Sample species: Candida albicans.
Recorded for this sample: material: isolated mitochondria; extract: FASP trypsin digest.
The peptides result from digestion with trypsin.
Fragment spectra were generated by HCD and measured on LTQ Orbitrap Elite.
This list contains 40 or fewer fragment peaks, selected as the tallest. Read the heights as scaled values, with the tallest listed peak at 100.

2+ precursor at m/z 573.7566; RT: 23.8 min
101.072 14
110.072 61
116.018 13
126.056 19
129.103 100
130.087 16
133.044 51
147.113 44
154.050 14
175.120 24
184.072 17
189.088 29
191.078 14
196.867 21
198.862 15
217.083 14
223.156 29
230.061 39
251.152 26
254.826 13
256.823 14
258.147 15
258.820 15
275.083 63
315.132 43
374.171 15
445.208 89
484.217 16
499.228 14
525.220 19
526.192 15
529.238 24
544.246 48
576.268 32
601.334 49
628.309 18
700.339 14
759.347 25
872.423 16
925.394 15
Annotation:
- y1 +K, 147.113
- y5, 628.309
- y6 +M, 759.347
- y7 +L, 872.423
- b2 +C[+57.0215]N, 275.083
- y1-H2O, 129.103
- y1-NH3, 130.087
- y2-NH3, 258.147
- a1, 133.044
- imm(Q), 101.072
- imm(H), 110.072
Candidate: C[+57.0215]NLMSHEQK (99%)
Modifications: carbamidomethylation on C1 | Elemental formula: C45H75N15O16S2 | Calculated mass: 1145.4958 Da | Error: +2.5 ppm | Intensity explained: 37% | Cleavages seen: 4 of 8 | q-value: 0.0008 | Species: Candida albicans | Observed mass: 1145.499 Da | Stretches of unproven order: C1-N2, S5-Q8